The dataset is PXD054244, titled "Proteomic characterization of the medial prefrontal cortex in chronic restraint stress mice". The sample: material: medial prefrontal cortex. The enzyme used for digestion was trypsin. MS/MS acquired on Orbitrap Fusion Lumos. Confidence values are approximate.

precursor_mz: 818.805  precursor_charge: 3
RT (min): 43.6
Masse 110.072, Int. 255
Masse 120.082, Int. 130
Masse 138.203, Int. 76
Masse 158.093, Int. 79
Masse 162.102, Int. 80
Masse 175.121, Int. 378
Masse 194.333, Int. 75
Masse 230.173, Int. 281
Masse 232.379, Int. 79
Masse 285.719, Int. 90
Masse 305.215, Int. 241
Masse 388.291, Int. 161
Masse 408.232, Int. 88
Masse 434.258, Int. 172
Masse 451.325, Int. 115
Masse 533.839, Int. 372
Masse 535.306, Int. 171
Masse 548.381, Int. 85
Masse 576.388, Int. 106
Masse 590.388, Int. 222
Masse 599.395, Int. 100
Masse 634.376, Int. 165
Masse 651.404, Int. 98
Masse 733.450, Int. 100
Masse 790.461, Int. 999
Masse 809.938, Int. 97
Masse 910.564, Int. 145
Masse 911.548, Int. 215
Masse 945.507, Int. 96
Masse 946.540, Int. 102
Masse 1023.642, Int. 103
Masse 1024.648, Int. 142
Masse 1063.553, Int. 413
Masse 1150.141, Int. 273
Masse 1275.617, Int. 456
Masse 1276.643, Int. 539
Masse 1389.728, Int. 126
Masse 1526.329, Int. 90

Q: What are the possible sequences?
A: [+304.2071]-ETVK[+304.2071]IPDSADGLGFQIR (confidence 0.99)

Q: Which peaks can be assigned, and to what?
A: 790.461 y7, 1275.617 y12, 1063.553 y10, 175.121 y1, 533.839 b4(2+), 305.215 cleaved tag, 590.388 b5(2+), 434.258 b1, 535.306 b2, 634.376 b3, 120.082 imm. F, 946.540 b13(2+), 733.450 y6, 158.093 y1-17